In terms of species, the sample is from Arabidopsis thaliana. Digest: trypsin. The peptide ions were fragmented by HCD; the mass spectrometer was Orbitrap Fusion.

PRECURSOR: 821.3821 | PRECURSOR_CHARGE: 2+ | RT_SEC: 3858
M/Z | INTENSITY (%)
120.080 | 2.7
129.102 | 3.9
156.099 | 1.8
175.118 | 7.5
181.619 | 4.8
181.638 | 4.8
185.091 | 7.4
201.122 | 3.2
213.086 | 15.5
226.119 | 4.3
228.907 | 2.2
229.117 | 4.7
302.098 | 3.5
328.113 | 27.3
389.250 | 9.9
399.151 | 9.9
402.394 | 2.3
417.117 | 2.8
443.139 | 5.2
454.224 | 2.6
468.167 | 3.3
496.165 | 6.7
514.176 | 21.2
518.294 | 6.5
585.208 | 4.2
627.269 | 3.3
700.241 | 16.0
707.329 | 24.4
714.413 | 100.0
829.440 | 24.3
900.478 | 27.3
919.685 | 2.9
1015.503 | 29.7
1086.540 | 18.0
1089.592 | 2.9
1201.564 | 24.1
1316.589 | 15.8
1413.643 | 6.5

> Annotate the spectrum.
y1	175.118
int. DP-CO	185.091
a2	201.122
int. DP	213.086
b2	229.117
int. DDA	302.098
int. DPD	328.113
y3	389.250
int. PDDA	399.151
int. DPDD	443.139
int. PDDAD	514.176
y4	518.294
b6	627.269
y13(2+)	707.329
y6	714.413
y7	829.440
y8	900.478
y9	1015.503
y10	1086.540
y11	1201.564
y12	1316.589
y13	1413.643

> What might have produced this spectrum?
* IDPDDADADPVETIR [very high]

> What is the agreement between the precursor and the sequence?
Calculated m/z 821.3838 implies an error of -2.0 ppm.

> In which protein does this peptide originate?
ABC transporter B family member 19 (ABCB19, Q9LJX0), residues 993 to 1007; number of other genes with the same peptide: 3.